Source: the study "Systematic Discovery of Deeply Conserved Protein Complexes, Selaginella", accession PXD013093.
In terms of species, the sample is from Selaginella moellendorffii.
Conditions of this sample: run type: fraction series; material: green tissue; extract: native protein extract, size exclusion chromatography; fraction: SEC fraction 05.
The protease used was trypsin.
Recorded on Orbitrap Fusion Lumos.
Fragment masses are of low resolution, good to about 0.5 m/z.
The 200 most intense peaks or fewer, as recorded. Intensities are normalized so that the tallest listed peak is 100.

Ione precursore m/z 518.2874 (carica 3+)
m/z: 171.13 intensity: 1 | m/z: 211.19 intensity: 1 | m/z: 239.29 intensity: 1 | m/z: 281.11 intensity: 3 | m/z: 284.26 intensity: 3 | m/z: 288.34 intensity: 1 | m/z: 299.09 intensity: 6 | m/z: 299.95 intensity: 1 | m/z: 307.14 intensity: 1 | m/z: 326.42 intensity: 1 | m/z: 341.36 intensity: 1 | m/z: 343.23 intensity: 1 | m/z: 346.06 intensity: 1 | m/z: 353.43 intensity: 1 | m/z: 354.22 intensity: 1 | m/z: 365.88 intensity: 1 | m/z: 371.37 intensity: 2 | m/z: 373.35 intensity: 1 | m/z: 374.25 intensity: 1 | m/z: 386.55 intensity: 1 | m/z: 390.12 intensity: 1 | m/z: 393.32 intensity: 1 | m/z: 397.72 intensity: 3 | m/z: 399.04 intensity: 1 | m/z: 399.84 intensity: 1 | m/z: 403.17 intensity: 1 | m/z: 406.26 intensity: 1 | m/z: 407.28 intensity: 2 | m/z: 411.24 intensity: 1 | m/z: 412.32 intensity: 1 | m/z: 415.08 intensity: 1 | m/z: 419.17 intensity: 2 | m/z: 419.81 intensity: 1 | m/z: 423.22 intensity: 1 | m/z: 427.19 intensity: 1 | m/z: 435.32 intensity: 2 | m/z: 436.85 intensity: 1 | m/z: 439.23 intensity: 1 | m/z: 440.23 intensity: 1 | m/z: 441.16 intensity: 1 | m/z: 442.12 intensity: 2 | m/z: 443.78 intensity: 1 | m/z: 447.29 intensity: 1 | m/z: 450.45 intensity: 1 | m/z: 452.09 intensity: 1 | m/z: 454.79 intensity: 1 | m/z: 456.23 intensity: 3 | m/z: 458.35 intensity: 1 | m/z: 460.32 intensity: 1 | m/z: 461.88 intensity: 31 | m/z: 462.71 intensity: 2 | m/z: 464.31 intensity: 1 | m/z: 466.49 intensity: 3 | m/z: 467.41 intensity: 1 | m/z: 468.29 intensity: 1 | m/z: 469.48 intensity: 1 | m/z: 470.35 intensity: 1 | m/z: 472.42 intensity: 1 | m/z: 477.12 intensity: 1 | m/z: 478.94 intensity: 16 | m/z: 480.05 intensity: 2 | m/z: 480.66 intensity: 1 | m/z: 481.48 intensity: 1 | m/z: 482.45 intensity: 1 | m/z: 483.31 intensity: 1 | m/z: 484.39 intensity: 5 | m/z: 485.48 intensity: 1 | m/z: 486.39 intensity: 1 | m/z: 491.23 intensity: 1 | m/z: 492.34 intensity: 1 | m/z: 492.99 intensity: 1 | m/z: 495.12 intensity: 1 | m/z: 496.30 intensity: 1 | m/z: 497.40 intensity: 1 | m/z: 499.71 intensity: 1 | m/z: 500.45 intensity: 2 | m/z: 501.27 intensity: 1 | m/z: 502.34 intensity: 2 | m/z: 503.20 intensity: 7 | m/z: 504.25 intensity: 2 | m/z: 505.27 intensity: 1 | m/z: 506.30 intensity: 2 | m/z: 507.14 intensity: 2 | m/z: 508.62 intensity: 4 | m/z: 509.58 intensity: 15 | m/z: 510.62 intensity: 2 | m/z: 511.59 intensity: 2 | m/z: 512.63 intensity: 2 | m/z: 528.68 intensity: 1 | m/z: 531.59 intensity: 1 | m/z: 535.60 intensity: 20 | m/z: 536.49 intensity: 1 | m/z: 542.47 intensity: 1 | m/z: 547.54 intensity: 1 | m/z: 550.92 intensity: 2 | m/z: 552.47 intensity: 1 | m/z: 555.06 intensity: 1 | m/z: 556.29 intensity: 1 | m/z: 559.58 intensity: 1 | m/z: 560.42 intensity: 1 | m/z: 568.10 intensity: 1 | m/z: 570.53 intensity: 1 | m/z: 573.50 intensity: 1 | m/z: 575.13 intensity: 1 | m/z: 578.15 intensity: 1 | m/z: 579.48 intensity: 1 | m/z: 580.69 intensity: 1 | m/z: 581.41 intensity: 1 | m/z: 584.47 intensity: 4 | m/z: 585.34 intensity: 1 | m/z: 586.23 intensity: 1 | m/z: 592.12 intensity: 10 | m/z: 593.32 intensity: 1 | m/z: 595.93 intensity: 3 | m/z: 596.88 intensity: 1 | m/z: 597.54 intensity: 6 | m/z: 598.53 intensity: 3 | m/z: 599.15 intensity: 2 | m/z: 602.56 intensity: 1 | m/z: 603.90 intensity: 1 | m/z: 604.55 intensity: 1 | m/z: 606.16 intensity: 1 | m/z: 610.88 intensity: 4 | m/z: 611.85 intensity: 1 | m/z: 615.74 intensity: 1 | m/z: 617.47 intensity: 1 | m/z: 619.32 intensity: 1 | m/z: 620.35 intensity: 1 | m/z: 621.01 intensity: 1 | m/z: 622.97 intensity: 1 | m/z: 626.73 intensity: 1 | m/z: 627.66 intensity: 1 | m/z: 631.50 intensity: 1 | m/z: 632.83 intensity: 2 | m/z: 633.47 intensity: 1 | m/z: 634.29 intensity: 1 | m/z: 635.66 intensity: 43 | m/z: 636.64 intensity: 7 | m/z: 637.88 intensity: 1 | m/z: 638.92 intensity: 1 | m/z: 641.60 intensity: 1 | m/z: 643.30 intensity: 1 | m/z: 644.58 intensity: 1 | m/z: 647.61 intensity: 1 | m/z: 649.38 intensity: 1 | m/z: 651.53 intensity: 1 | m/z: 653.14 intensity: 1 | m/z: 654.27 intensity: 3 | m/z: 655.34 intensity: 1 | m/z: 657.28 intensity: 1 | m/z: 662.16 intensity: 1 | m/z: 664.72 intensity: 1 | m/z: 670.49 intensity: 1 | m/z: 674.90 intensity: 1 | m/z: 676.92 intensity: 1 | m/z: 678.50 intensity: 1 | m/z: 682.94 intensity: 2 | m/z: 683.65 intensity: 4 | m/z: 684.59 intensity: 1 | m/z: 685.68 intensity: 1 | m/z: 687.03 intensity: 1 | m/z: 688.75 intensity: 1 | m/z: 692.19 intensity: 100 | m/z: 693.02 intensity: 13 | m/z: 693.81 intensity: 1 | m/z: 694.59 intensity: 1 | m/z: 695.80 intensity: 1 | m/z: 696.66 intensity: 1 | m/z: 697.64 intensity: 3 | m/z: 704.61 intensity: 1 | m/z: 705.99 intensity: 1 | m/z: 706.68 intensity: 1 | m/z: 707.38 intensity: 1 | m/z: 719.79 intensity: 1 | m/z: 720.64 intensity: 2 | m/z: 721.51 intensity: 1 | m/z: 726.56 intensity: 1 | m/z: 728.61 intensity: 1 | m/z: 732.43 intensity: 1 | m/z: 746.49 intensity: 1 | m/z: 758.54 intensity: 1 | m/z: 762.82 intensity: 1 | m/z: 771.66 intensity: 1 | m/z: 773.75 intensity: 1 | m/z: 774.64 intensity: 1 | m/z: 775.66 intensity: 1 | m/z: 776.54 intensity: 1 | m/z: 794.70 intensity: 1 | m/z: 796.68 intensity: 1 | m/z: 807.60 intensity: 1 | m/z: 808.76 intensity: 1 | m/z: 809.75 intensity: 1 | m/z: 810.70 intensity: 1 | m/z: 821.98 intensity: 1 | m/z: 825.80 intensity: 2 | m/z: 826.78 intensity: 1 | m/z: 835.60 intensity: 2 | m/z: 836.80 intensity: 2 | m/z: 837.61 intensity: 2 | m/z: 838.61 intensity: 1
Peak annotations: 478.94 (y8(2+)), 535.60 (y9(2+)), 592.12 (y10(2+)), 635.66 (y11(2+)), 692.19 (y12(2+)), 461.88 (y12(3+)), 284.26 (b3), 484.39 (b5), 597.54 (b6), 466.49 (b5-18), 467.41 (b5-18 M+1), 485.48 (b5 M+1), 598.53 (b6 M+1)
Leading candidate: GIISLLGQNHFPEK - very strong, 99%
Elemental formula: C71H113N19O20 | Calculated monoisotopic mass: 1551.8409 Da | Error: -0.4 ppm | Matched intensity: 51% | Backbone bonds with an ion: 5 of 13 | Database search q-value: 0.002 | Observed mass: 1551.840 Da | Residues the ladder does not order: G1-I2, G7-K14